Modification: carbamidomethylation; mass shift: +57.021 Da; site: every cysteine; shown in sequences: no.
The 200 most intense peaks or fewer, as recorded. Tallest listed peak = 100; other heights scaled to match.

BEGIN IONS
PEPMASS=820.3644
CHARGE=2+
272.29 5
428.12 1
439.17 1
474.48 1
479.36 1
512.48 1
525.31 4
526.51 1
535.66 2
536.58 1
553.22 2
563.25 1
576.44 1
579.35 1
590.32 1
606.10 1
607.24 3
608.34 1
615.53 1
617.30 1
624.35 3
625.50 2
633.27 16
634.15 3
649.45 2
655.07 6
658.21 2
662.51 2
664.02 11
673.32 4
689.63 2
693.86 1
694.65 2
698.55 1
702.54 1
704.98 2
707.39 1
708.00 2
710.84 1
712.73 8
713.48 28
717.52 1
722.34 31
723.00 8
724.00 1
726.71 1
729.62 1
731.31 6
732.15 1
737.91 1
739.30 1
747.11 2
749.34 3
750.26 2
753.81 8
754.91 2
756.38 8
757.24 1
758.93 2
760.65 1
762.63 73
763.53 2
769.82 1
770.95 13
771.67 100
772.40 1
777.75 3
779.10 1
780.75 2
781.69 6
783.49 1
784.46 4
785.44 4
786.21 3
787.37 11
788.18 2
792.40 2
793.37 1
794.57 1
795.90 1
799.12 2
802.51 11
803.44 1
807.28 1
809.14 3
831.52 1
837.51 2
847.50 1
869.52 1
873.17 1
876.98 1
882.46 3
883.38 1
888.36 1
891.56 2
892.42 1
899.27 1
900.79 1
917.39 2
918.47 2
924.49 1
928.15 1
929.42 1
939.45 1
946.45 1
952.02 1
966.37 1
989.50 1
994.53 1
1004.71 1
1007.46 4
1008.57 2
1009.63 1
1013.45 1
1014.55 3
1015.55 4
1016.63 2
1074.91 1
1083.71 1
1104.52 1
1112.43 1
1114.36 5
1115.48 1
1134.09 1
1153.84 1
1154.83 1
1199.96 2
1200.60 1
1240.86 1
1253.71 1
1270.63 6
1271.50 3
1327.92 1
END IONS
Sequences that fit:
1. GASPQAIS(+79.97)SKPPS(+79.97)PR | 0.55
2. GAS(+79.97)PQAISSKPPS(+79.97)PR | 0.45
Same sequence; the site is what is uncertain.
Precursor neutral mass: 1638.714 Da
Assignments, assuming the first: 272.29 is y2; 607.24 is b7-H2O; 633.27 is y5; 634.15 is y5 13C; 664.02 is y12-H3PO4²⁺; 756.38 is y13²⁺; 771.67 is p-H3PO4²⁺; 792.40 is b8; 793.37 is b8 13C; 1007.46 is b10; 1008.57 is b10 13C; 1015.55 is y8; 1016.63 is y8 13C; 1270.63 is b13-H3PO4; 1271.50 is b13-H3PO4 13C

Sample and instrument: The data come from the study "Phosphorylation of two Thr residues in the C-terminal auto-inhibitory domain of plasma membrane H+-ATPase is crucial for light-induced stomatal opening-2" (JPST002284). Derived from Arabidopsis thaliana. Conditions of this sample: material: guard cell protoplasts; extract: phosphopeptide enrichment (HAMMOC titania). Peptides were produced with trypsin as the protease. Instrument used: LTQ Orbitrap. Fragment tolerance: 0.5 m/z.